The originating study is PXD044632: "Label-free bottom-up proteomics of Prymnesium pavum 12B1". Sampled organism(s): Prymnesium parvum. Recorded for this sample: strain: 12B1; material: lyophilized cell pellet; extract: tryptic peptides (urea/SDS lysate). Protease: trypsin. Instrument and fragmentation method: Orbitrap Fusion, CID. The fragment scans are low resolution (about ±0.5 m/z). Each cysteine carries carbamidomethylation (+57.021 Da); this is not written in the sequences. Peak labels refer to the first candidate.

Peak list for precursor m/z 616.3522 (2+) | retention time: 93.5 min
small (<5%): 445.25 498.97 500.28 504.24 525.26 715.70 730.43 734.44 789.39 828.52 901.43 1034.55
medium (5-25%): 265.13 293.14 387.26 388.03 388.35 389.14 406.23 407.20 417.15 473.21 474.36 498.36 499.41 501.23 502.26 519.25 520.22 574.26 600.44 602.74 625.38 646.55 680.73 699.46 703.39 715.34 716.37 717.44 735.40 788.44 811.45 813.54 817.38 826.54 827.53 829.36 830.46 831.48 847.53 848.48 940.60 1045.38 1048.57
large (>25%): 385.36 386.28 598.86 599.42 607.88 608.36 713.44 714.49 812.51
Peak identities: y3 (385.36); y4 (498.36); y5 (599.42); y6 (713.44); y7 (826.54); b2 (293.14); b3 (406.23); b4 (519.25); b6 (734.44); b7 (847.53); b4-H2O (501.23); b6-H2O (716.37); b6-NH3 (717.44); b7-NH3 (830.46); a2 (265.13); y5+i (600.44); b7-NH3+i (831.48)
First choice: EYLINTLPLR [99%]
Modifications: none; Elemental formula: C57H94N14O16; Calculated mass: 1230.6972 Da; Share of listed intensity explained: 40%; Backbone bonds with an ion: 6 of 9; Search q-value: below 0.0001; Measured neutral mass: 1230.690 Da; Residues the ladder does not order: E1-Y2, P8-R10